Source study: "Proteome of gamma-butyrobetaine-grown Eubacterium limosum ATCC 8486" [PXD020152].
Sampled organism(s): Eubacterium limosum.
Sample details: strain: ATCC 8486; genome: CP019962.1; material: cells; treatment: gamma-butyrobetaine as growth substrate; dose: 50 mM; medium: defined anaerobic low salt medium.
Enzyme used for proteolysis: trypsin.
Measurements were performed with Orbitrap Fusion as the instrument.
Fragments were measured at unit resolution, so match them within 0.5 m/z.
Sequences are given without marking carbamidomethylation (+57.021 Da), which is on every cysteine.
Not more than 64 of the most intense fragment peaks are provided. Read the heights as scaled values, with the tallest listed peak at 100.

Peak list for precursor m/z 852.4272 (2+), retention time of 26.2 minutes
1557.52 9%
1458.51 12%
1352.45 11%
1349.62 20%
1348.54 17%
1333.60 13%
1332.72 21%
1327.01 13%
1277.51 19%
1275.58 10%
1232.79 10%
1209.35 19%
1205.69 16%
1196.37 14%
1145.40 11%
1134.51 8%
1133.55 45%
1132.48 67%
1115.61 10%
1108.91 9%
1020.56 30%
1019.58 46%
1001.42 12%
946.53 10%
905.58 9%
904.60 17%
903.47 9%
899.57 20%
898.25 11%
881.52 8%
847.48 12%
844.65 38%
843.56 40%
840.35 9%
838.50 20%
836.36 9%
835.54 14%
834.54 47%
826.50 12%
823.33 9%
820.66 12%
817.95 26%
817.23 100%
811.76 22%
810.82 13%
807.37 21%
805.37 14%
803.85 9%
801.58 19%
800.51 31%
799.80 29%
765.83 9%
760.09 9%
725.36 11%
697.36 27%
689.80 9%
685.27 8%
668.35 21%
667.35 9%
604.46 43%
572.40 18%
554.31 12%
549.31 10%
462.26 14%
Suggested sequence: NAGETVIDVQQSTDVK
Match probability: 0.99
Lower-ranked matches: n/a
Molecular formula: C70H118N20O29 | Monoisotopic mass: 1702.8374 Da | Matched intensity: 29% | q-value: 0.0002 | Precursor neutral mass: 1702.840 Da | Residues the ladder does not order: N1-A2, G3-E4, T5-V6, T13-K16
Assignments: y4 = 462.26, y5 = 549.31, b6-H2O = 554.31, b6 = 572.40, b7-NH3 = 668.35, y14²⁺ = 760.09, b8 = 800.51, b8 isotope = 801.58, y7 = 805.37, prec-H2O²⁺ = 843.56, b9-H2O = 881.52, b9 = 899.57, y8 = 904.60, y8 isotope = 905.58, y9 = 1019.58, y9 isotope = 1020.56, y10-NH3 = 1115.61, y12 = 1332.72, y12 isotope = 1333.60